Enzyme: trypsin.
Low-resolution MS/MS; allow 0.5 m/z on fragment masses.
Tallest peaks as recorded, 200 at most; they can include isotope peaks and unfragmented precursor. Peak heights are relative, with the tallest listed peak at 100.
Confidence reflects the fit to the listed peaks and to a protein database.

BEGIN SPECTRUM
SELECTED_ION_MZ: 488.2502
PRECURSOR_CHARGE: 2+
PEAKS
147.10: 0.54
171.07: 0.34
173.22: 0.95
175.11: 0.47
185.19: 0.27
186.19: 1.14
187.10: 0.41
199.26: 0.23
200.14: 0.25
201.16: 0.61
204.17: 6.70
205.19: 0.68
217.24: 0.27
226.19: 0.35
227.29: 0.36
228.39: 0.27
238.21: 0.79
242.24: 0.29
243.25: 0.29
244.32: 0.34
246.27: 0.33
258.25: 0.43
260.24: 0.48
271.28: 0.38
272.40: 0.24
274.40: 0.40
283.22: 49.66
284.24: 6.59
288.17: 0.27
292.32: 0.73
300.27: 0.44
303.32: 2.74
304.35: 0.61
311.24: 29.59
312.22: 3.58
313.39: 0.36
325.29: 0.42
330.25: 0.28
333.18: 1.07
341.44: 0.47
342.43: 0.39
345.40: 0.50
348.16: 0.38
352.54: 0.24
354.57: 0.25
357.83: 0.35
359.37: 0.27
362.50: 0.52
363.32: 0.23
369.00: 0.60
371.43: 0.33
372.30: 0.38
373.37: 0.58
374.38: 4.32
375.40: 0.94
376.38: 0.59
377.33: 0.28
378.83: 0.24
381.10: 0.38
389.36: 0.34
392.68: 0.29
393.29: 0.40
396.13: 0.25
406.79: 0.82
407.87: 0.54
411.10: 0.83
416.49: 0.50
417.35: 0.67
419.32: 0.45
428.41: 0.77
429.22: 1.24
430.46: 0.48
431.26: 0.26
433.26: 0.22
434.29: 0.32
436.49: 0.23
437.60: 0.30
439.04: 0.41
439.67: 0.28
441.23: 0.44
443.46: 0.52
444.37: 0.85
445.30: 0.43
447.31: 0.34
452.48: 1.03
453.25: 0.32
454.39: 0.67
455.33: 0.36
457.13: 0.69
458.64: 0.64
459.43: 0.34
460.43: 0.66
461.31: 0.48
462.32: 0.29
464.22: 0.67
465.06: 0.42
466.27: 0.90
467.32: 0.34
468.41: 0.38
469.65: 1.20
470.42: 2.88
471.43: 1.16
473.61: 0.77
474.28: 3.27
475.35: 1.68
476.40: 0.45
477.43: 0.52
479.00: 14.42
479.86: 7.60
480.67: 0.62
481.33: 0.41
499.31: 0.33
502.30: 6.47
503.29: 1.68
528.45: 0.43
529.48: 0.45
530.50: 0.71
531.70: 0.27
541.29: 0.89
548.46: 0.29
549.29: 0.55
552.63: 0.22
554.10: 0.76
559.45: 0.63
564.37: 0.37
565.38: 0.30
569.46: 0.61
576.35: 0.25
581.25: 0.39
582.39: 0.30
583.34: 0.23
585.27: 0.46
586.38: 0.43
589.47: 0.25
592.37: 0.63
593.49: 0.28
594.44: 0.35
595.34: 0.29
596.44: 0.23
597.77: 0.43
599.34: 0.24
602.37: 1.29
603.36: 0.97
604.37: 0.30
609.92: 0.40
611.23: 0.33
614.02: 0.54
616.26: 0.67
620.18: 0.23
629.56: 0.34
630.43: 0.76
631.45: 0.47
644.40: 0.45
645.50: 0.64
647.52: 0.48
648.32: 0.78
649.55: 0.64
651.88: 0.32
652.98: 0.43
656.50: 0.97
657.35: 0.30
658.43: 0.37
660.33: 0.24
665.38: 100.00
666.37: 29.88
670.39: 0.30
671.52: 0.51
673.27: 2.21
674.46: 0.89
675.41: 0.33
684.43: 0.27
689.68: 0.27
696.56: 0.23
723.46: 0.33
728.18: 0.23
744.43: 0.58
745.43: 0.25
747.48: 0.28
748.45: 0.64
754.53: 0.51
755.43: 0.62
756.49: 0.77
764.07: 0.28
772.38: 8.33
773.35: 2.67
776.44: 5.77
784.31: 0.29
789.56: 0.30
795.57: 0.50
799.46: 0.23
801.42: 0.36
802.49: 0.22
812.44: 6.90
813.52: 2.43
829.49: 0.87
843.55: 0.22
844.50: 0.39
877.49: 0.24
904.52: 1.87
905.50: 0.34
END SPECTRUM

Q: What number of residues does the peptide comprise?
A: 8 amino acid residues.

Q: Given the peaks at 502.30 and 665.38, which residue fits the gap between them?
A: The match is tyrosine (Y): gap 163.08, residue mass 163.06.

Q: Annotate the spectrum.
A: 665.38: y_6+ | 283.22: a_2+ | 666.37: y_6+ M+1 | 311.24: b_2+ | 479.00: precursor-H2O++ | 772.38: b_6+ | 204.17: y_2+ | 502.30: y_5+ | 374.38: y_4+ | 474.28: b_3+ | 303.32: y_3+ | 773.35: b_6+ M+1 | 673.27: b_5+ | 503.29: y_5+ M+1 | 375.40: y_4+ M+1 | 674.46: b_5+ M+1

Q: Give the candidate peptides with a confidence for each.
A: YFYQAVGK, 0.99

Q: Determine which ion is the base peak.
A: Ion: y_6+. m/z: 665.38. Corresponds to the last 6 residues (YQAVGK), charge 1+.

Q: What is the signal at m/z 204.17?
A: What appears at m/z 204.17 is y_2+, namely the last 2 residues (GK), charge 1+.

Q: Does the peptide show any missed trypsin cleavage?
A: None.

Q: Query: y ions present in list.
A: y2, y3, y4, y5 and y6.